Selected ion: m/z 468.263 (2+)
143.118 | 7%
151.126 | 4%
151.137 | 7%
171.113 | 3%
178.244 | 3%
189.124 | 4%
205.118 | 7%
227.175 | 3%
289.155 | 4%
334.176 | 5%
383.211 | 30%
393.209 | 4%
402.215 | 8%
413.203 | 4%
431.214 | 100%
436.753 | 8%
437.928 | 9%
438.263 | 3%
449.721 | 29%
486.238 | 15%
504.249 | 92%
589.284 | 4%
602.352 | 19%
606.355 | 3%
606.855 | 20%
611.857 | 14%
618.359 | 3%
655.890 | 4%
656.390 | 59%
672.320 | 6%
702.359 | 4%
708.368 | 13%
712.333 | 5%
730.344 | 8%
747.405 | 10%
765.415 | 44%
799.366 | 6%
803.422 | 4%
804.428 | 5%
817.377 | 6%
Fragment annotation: [(189.124, "y2"), (602.352, "y6"), (765.415, "y7"), (383.211, "y7²⁺"), (171.113, "b2"), (334.176, "b3"), (618.359, "b6"), (747.405, "b7"), (804.428, "b8"), (143.118, "a2")]
Peptide call: GLYGKVEGL, 0.99
PTMs: none | Chemical formula: C43H70N10O13 | Calculated mass: 934.5124 Da | Intensity explained: 22% | Bond coverage: 5 of 8 | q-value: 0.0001 | Source protein: G-patch domain and KOW motifs-containing protein (GPKOW, Q92917) | Residues: 256-264 | Taxon: Homo sapiens | Precursor neutral mass: 934.511 Da
Probably co-isolated: MLTGTPESV (2+, m/z 467.73): y2 205.118, y4 431.214, b5 504.249, y6 589.284, b7 730.344, b8 817.377

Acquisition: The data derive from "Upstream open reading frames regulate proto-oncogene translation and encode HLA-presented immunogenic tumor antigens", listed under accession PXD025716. The sample under study is from Homo sapiens. The sample: material: CD34-enriched hematopoietic progenitor cells from mobilized blood; clinical group: benign (no hematological malignancy); extract: HLA class I peptides (W6/32 immunoaffinity); method: nano-LC-MS/MS, Orbitrap Fusion Lumos, CID, positive. Data were acquired on peptides that had not been treated with a protease. Ions fragmented via CID.